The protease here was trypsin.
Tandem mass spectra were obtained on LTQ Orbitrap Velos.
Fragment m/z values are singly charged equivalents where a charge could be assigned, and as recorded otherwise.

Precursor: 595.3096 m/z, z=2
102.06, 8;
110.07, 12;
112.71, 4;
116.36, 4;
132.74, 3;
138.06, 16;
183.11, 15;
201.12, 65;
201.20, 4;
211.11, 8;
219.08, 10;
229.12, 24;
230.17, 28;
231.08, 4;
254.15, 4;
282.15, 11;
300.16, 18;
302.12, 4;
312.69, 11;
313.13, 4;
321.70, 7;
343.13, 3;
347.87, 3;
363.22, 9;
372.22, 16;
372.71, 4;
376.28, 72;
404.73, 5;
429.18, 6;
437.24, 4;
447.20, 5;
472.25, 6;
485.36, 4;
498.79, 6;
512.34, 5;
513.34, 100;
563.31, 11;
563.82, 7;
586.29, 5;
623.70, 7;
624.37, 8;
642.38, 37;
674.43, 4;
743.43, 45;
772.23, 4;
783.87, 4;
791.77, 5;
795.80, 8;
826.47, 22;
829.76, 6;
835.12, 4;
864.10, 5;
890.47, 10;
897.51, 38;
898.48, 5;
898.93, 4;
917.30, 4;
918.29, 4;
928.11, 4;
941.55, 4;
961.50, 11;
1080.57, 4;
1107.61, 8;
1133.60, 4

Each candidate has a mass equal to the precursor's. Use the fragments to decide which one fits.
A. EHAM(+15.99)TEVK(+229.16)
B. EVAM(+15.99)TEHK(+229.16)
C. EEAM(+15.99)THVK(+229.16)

Chosen: B (EVAM(+15.99)TEHK(+229.16)).

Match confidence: 0.99
Ion assignments:
y(2) 513.34
y(1) 376.28
a(2) 201.12
y(4) 743.43
y(6)-64 897.51
y(3) 642.38
whole tag 230.17
b(2) 229.12
y(5)-64 826.47
b(3) 300.16
y(4)(2+) 372.22
Imm-H 110.07
b(3)-18 282.15
y(6) 961.50
precursor-64(2+) 563.31
internal-AM(+15.99) 219.08
y(5) 890.47
y(3)-18 624.37
b(2)-18 211.11
a(1) 102.06
y(6)-18(2+) 472.25
b(4)-18 429.18
b(4) 447.20